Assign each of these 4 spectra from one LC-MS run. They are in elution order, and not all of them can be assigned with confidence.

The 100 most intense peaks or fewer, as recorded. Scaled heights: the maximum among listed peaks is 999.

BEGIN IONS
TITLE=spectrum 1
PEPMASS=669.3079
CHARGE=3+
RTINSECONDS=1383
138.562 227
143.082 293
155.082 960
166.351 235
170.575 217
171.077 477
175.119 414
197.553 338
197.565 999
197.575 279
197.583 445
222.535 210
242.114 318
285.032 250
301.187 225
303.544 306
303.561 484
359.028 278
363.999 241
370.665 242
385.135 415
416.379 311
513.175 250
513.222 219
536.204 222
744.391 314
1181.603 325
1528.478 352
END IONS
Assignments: no ion series assigned
Peptide matches: no reliable match

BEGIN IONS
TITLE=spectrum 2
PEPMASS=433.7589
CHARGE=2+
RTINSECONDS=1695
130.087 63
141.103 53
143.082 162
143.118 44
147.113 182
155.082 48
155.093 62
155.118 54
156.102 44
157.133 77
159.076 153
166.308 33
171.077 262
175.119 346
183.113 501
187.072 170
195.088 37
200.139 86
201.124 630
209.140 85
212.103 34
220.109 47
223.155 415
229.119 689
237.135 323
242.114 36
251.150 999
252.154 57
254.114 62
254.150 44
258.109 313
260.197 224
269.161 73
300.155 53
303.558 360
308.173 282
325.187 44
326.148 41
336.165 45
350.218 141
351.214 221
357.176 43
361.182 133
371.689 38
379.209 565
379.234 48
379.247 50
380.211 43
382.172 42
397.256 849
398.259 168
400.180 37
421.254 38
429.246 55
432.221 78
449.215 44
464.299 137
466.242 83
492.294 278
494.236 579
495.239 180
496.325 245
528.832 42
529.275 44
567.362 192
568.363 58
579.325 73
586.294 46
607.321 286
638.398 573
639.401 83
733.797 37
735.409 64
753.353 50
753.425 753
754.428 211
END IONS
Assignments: 130.087 y1-NH3, 147.113 y1, 201.124 a2, 229.119 b2, 258.109 internal DAA, 260.197 y2, 300.155 b3, 308.173 internal AVH, 350.218 internal VHL, 357.176 internal DAAV, 379.209 internal AAVH, 379.247 y3-H2O, 380.211 internal AAVH isotope, 397.256 y3, 398.259 y3 isotope, 421.254 internal AVHL, 496.325 y4, 567.362 y5, 568.363 y5 isotope, 579.325 a6, 607.321 b6, 638.398 y6, 639.401 y6 isotope, 735.409 y7-H2O, 753.425 y7, 754.428 y7 isotope
Peptide matches: {"IDAAVHLK": "99%"}
Elemental formula: C39H67N11O11
Precursor error: +1.3 ppm
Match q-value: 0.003
Order taken from the database: none

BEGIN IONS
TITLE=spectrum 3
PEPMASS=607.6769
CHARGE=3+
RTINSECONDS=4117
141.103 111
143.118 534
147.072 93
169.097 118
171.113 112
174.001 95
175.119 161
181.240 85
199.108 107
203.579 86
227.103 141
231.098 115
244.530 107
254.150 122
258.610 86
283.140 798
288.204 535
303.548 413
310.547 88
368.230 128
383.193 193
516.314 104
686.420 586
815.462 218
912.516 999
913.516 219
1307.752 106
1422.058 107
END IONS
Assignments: 141.103 internal PA-CO, 143.118 a2, 169.097 internal PA, 171.113 b2, 175.119 y1, 199.108 internal PE-CO, 227.103 internal PE, 231.098 internal TE, 254.150 b3-H2O, 283.140 internal PAN, 288.204 y2, 383.193 b4-H2O, 516.314 y4, 686.420 y6, 815.462 y7, 912.516 y8, 913.516 y8 isotope
Peptide matches: {"GLTEIPANLPEGIVEIR": "99%"}
Elemental formula: C81H137N21O26
Precursor error: +2.5 ppm
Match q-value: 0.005
Order taken from the database: G1-L2, T3-L9, G12-I13, V14-E15

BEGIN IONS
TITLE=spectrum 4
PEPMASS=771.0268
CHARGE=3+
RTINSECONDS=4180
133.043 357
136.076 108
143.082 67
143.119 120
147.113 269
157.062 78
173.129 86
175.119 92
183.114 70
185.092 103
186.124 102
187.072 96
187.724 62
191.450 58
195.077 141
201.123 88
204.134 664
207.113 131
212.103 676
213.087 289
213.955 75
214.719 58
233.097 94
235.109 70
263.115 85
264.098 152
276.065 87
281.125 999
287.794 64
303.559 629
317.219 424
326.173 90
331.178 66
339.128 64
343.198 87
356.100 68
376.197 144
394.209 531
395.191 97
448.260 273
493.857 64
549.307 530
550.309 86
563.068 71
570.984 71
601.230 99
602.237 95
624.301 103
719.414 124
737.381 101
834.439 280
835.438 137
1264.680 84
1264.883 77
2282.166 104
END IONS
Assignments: 133.043 Imm-C(cam), 147.113 y1, 173.129 internal SI-CO, 183.114 internal SI-H2O, 185.092 internal PS, 186.124 y2-H2O, 187.072 internal DA, 195.077 b2-NH3, 201.123 internal SI, 204.134 y2, 207.113 internal SF-CO, 212.103 b2, 213.087 internal PD, 233.097 internal TM, 235.109 internal SF, 276.065 internal C[Carbamidomethyl]D, 281.125 b3-H2O, 317.219 y3, 326.173 internal IPD, 394.209 b4-H2O, 395.191 b4-NH3, 448.260 y4, 549.307 y5, 550.309 y5 isotope, 601.230 internal PDLC[Carbamidomethyl]D, 624.301 b6, 719.414 y7, 737.381 b7, 834.439 y8, 835.438 y8 isotope
Peptide matches: {"NPSIPDLC[Carbamidomethyl]DSGSSFDAVTMLGK": "90%"}
Elemental formula: C97H155N25O36S2
Precursor error: +3.4 ppm
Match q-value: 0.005
Order taken from the database: N1-P2, S3-D6, C8-F14, A16-V17

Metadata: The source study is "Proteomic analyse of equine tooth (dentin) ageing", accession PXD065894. The analysed material came from Equus caballus. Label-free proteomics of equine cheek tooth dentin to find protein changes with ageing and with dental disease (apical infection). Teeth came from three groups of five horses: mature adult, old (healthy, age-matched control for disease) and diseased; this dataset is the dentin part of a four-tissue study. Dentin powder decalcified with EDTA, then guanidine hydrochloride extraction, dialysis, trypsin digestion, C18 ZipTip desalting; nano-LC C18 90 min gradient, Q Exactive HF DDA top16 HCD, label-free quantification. Conditions of this sample: material: dentin. Digestion protease: trypsin. Run on Q Exactive HF.